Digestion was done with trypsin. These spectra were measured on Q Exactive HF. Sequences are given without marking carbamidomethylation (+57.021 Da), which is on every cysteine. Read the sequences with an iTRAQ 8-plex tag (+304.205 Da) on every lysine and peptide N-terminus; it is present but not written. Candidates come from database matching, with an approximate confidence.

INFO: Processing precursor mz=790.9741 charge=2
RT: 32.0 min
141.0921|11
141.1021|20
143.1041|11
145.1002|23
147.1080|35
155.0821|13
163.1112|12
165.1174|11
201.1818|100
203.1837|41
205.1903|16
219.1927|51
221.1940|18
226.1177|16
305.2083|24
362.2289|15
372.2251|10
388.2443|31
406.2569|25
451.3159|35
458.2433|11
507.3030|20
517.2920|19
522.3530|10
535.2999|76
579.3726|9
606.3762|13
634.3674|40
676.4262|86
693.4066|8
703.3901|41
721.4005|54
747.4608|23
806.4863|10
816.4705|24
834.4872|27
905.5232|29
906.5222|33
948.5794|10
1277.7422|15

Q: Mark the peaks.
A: 155.08 is internal PG, 226.12 is internal APG, 406.26 is b(1), 451.32 is y(1), 507.30 is a(2), 517.29 is b(2)-H2O, 522.35 is y(2), 535.30 is b(2), 579.37 is y(3), 606.38 is a(3), 634.37 is b(3), 676.43 is y(4), 693.41 is a(4), 703.39 is b(4)-H2O, 721.40 is b(4), 747.46 is y(5), 806.49 is a(5), 816.47 is b(5)-H2O, 834.49 is b(5), 905.52 is b(6), 906.52 is b(6) isotope

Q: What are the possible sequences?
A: TEVSIAPGAK
Probability: 0.99
Competing matches: none in contention